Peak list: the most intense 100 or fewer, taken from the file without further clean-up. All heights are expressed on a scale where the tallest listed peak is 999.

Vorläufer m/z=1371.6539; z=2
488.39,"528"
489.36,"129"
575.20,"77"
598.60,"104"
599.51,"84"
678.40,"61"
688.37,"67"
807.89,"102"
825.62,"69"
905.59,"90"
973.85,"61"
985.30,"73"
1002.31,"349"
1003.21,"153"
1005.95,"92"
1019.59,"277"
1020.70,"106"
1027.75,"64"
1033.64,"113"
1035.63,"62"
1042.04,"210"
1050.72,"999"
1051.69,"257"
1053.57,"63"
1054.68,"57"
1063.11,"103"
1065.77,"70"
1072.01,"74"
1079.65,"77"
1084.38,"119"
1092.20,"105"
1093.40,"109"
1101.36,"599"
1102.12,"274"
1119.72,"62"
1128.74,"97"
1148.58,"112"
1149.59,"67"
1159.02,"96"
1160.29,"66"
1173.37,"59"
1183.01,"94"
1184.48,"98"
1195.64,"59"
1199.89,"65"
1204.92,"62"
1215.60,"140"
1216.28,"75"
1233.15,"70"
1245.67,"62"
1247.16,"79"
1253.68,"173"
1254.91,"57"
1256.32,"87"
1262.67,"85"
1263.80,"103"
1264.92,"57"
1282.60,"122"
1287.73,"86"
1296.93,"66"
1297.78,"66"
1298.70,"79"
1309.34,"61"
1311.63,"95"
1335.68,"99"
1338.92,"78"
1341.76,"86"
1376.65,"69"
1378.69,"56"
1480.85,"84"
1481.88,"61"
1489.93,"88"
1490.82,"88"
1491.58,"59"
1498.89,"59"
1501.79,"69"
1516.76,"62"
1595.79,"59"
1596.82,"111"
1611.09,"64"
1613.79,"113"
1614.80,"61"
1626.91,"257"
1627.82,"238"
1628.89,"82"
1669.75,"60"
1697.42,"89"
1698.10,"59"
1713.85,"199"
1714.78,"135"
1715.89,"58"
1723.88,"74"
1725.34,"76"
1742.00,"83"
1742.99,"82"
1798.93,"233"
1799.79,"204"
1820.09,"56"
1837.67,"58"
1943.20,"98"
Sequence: LTVIDTPGFGDHINNENCWQPIMK, 90%
Protein match: Septin-9 (SEPTIN9, Q9UHD8)
Location: 358-381
Peak assignments:
y18^2: 1050.72
y19^2: 1101.36
y4: 488.39
y17^2: 1002.31
y8: 1019.59
y13: 1626.91
y13 M+1: 1627.82
y15: 1798.93
y15 M+1: 1799.79
b12: 1253.68
y4 M+1: 489.36
y9: 1148.58
y8 M+1: 1020.70
y19-18^2: 1092.20
y7: 905.59
y10: 1262.67
b14: 1480.85
y14: 1742.00
y14 M+1: 1742.99
y11: 1376.65
y9 M+1: 1149.59
y10-17: 1245.67
b14 M+1: 1481.88
b17-18: 1820.09

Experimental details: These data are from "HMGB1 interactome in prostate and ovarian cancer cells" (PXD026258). Taxonomy: Homo sapiens. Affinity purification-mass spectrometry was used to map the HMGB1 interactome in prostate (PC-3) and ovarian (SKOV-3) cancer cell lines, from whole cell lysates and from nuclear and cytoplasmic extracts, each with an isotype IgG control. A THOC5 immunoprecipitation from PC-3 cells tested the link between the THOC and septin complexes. The proteins were cleaved with trypsin. Recorded with CID fragmentation (instrument: LTQ Orbitrap Velos). Fragment tolerance: 0.5 m/z.